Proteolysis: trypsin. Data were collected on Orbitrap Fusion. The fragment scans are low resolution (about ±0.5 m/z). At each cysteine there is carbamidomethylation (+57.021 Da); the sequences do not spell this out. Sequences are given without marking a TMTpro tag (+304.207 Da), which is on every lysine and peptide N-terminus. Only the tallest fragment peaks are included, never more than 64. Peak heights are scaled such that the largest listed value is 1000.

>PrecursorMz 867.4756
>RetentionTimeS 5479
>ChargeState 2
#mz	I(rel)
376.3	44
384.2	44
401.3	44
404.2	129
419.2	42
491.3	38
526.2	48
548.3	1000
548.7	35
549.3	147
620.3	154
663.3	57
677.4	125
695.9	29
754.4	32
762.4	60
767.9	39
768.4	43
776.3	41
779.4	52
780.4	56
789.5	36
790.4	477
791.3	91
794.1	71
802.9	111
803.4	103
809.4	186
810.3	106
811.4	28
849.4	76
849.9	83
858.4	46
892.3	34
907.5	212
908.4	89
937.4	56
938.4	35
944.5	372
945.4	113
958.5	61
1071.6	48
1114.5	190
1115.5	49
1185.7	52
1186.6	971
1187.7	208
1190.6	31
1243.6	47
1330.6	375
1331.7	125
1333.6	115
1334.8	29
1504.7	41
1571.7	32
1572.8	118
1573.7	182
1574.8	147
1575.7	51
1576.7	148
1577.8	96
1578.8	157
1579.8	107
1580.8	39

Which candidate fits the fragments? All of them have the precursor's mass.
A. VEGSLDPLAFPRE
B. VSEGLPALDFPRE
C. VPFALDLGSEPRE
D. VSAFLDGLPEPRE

Answer: B

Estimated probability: 0.99
Matched peaks: 376.3 is a1; 384.2 is y3-NH3; 401.3 is y3; 404.2 is b1; 491.3 is b2; 548.3 is y4; 548.7 is y10-H2O++; 620.3 is b3; 663.3 is y5; 677.4 is b4; 762.4 is a5; 776.3 is y6; 790.4 is b5; 791.3 is b5 13C; 858.4 is precursor-H2O++; 944.5 is y8; 945.4 is y8 13C; 958.5 is b7; 1071.6 is b8; 1114.5 is y10; 1115.5 is y10 13C; 1186.6 is b9; 1187.7 is b9 13C; 1243.6 is y11; 1330.6 is y12; 1331.7 is y12 13C; 1333.6 is b10; 1334.8 is b10 13C